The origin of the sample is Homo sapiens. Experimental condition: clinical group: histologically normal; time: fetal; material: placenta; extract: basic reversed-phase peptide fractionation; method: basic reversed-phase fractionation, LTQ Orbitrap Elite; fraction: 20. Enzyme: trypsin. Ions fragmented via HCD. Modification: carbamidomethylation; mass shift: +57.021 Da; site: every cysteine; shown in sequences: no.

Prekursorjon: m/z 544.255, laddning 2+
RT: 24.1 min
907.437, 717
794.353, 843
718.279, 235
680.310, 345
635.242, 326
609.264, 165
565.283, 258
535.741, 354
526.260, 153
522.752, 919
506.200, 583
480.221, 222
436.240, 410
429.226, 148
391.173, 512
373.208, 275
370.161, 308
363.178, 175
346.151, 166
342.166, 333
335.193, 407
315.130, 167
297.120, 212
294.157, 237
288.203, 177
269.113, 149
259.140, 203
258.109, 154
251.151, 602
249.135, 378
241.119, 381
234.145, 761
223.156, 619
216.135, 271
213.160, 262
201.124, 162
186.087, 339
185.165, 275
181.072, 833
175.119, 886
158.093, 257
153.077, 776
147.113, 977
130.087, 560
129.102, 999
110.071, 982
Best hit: [Carbamyl]-HLNDETTSK
How sure: 99%
Runners-up: none
Modified residues: carbamylation on the N-terminus
Elemental formula: C43H70N14O19
From protein: CYFIP-related Rac1 interactor B (CYRIB, Q9NUQ9)
Observed mass: 1086.495 Da
Residues whose order the peaks leave open: none
Fragment ions: 110.07 -> imm. H; 129.10 -> y(1)-H2O+; 130.09 -> y(1)-NH3+; 147.11 -> y(1)+; 153.08 -> a(1)+; 181.07 -> b(1)+; 216.14 -> y(2)-H2O+; 234.15 -> y(2)+; 294.16 -> b(2)+; 335.19 -> y(3)+; 391.17 -> b(3)-NH3+; 436.24 -> y(4)+; 506.20 -> b(4)-NH3+; 535.74 -> prec-NH3++; 565.28 -> y(5)+; 635.24 -> b(5)-NH3+; 680.31 -> y(6)+; 794.35 -> y(7)+; 907.44 -> y(8)+